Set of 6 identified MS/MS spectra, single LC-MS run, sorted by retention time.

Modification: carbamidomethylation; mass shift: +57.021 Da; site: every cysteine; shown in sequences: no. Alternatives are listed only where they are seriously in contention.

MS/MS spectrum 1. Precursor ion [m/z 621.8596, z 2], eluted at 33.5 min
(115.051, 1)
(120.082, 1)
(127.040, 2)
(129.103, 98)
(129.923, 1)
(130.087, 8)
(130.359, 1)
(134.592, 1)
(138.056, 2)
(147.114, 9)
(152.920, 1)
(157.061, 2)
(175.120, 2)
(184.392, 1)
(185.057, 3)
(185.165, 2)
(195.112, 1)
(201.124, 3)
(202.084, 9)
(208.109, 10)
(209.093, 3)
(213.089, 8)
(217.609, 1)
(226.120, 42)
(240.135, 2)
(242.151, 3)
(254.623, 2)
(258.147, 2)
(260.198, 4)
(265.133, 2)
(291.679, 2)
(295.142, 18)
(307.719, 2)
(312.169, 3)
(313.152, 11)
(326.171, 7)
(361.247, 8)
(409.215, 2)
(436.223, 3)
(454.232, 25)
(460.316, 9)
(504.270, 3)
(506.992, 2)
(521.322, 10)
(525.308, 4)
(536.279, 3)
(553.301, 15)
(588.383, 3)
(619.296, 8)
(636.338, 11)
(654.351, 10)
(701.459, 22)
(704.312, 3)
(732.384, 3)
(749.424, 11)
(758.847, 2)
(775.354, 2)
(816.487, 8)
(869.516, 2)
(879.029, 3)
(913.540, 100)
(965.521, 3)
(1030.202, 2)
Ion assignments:
* 147.114 = y1 +K
* 260.198 = y2 +I
* 361.247 = y3 +T
* 460.316 = y4 +V
* 701.459 = y6 +LQ
* 816.487 = y7 +D
* 913.540 = y8 +P
* 521.322 = y9++ +K
* 202.084 = b2 +SN
* 129.103 = y1-H2O
* 130.087 = y1-NH3
* 185.057 = b2-NH3
* 312.169 = b3-H2O
* 313.152 = b3-NH3
* 326.171 = internal PDL
* 454.232 = internal PDLQ
* 553.301 = internal PDLQV
* 654.351 = internal PDLQVT
Match: SNKPDLQVTIK, 99%
Mods: none
Matched intensity: 65%
Residues whose order the peaks leave open: S1-N2, L6-Q7

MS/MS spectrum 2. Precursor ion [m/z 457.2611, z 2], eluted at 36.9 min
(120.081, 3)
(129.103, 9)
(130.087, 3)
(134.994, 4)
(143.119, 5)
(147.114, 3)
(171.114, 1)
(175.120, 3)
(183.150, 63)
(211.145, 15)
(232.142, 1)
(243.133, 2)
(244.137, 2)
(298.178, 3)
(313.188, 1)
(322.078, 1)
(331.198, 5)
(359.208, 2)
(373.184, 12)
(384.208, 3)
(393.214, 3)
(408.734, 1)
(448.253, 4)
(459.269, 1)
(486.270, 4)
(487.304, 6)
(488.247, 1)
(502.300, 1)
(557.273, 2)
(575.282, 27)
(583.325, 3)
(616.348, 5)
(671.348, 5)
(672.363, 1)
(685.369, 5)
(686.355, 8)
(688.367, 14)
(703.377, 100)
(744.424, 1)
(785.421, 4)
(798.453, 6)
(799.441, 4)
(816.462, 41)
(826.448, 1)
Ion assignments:
* 147.114 = y1 +K
* 331.198 = y3 +PS
* 487.304 = y4 +R
* 616.348 = y5 +E
* 703.377 = y6 +S
* 816.462 = y7 +L
* 408.734 = y7++
* 211.145 = b2 +PL
* 298.178 = b3 +S
* 583.325 = b5 +ER
* 384.208 = b7++ +PS
* 129.103 = y1-H2O
* 130.087 = y1-NH3
* 313.188 = y3-H2O
* 685.369 = y6-H2O
* 686.355 = y6-NH3
* 798.453 = y7-H2O
* 799.441 = y7-NH3
* 183.150 = a2
* 448.253 = p-H2O++
* 373.184 = internal SER
* 486.270 = internal LSER
Match: PLSERPSK, 99%
Mods: none
Matched intensity: 77%
Residues whose order the peaks leave open: P6-S7

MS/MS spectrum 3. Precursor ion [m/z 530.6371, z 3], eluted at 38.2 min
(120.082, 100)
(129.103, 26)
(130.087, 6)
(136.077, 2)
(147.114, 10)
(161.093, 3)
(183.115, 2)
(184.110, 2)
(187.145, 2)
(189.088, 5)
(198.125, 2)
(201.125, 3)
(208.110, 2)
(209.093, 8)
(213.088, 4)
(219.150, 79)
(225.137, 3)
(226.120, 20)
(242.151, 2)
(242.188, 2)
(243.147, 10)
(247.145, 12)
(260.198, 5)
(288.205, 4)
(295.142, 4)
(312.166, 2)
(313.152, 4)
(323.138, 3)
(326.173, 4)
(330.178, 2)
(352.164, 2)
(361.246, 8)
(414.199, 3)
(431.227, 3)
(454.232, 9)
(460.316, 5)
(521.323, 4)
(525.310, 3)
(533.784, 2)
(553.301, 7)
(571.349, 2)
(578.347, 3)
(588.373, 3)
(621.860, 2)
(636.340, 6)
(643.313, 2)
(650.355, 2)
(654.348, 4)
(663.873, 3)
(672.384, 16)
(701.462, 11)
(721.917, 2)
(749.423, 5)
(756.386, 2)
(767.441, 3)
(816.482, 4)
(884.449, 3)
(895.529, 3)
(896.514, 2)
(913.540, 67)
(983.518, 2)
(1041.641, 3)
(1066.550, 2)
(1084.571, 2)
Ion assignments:
* 147.114 = y1 +K
* 260.198 = y2 +I
* 361.246 = y3 +T
* 460.316 = y4 +V
* 588.373 = y5 +Q
* 701.462 = y6 +L
* 816.482 = y7 +D
* 913.540 = y8 +P
* 1041.641 = y9 +K
* 521.323 = y9++
* 578.347 = y10++ +N
* 621.860 = y11++ +S
* 672.384 = y12++ +T
* 721.917 = y13++ +V
* 247.145 = b2 +FV
* 129.103 = y1-H2O
* 130.087 = y1-NH3
* 242.188 = y2-H2O
* 571.349 = y5-NH3
* 895.529 = y8-H2O
* 896.514 = y8-NH3
* 663.873 = y12-NH3++
* 330.178 = b3-H2O
* 219.150 = a2
* 161.093 = internal TS-CO
* 183.115 = internal VT-H2O
* 189.088 = internal TS
* 201.125 = internal VT
* 213.088 = internal PD
* 242.151 = internal LQ
* 243.147 = internal NK
* 326.173 = internal PDL
* 431.227 = internal TSNK
* 454.232 = internal PDLQ
* 553.301 = internal PDLQV
* 654.348 = internal PDLQVT
* 120.082 = imm(F)
Match: FVTSNKPDLQVTIK, 99%
Mods: none
Matched intensity: 81%
Residues whose order the peaks leave open: none

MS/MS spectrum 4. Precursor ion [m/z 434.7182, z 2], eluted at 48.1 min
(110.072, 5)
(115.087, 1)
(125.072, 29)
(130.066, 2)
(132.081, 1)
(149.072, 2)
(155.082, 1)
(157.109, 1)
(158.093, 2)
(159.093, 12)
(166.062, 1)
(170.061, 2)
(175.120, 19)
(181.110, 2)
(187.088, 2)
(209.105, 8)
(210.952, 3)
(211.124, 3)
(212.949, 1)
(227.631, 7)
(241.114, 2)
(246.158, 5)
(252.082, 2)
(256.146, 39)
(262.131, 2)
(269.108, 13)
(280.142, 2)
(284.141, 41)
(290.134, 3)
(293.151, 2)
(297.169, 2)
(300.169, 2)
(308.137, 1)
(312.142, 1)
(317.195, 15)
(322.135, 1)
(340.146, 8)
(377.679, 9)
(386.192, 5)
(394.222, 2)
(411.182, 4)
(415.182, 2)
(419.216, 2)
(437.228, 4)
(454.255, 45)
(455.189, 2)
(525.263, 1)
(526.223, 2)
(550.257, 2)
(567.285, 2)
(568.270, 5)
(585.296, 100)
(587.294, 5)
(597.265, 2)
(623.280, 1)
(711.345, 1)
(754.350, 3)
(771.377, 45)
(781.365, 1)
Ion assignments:
* 175.120 = y1 +R
* 246.158 = y2 +A
* 317.195 = y3 +A
* 454.255 = y4 +H
* 227.631 = y4++
* 585.296 = y5 +M
* 293.151 = y5++
* 771.377 = y6 +W
* 386.192 = y6++
* 284.141 = b2 +PW
* 415.182 = b3 +M
* 623.280 = b5 +HA
* 312.142 = b5++
* 157.109 = y1-H2O
* 158.093 = y1-NH3
* 300.169 = y3-NH3
* 437.228 = y4-NH3
* 568.270 = y5-NH3
* 754.350 = y6-NH3
* 377.679 = y6-NH3++
* 256.146 = a2
* 181.110 = internal HA-CO
* 209.105 = internal HA
* 241.114 = internal MH-CO
* 269.108 = internal MH
* 280.142 = internal HAA
* 340.146 = internal MHA
* 411.182 = internal MHAA
* 455.189 = internal WMH
* 526.223 = internal WMHA
* 110.072 = imm(H)
* 159.093 = imm(W)
Match: PWMHAAR, 99%
Mods: none
Matched intensity: 84%
Residues whose order the peaks leave open: none

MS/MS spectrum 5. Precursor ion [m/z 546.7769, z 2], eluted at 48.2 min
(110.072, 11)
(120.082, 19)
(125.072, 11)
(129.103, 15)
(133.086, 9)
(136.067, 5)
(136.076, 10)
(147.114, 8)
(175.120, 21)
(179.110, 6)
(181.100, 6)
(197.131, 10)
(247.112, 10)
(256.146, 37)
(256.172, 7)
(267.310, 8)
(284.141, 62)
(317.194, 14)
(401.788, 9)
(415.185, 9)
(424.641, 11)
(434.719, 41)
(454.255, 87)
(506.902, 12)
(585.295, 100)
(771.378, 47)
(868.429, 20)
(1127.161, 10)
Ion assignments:
* 175.120 = y1 +R
* 317.194 = y3 +AA
* 454.255 = y4 +H
* 585.295 = y5 +M
* 771.378 = y6 +W
* 868.429 = y7 +P
* 434.719 = y7++
* 197.131 = a2
* 256.146 = internal PW-CO
* 284.141 = internal PW
* 415.185 = internal PWM
* 110.072 = imm(H)
Match: (pyro)-QIPWMHAAR, 99%
Mods: cyclisation to pyroglutamate on the N-terminus
Matched intensity: 74%
Residues whose order the peaks leave open: Q1-I2

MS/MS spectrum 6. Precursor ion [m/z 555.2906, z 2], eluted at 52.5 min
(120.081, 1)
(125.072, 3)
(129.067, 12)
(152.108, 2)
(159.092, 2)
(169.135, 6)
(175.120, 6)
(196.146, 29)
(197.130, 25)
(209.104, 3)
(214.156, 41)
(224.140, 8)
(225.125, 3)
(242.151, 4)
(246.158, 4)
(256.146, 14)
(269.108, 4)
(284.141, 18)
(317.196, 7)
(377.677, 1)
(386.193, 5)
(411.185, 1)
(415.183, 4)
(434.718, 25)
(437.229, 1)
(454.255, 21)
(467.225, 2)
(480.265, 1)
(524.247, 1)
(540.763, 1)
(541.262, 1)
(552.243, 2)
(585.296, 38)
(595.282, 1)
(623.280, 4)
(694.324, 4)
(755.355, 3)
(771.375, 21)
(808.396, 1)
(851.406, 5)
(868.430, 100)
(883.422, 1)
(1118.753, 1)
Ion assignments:
* 175.120 = y1 +R
* 246.158 = y2 +A
* 317.196 = y3 +A
* 454.255 = y4 +H
* 585.296 = y5 +M
* 771.375 = y6 +W
* 386.193 = y6++
* 868.430 = y7 +P
* 434.718 = y7++
* 242.151 = b2 +QI
* 437.229 = y4-NH3
* 377.677 = y6-NH3++
* 851.406 = y7-NH3
* 224.140 = b2-H2O
* 225.125 = b2-NH3
* 214.156 = a2
* 209.104 = internal HA
* 256.146 = internal PW-CO
* 269.108 = internal MH
* 284.141 = internal PW
* 411.185 = internal MHAA
* 415.183 = internal PWM
* 552.243 = internal PWMH
* 623.280 = internal PWMHA
* 159.092 = imm(W)
Match: QIPWMHAAR, 99%
Mods: none
Matched intensity: 78%
Residues whose order the peaks leave open: Q1-I2

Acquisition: Species: Homo sapiens. Precursor fragmentation: HCD.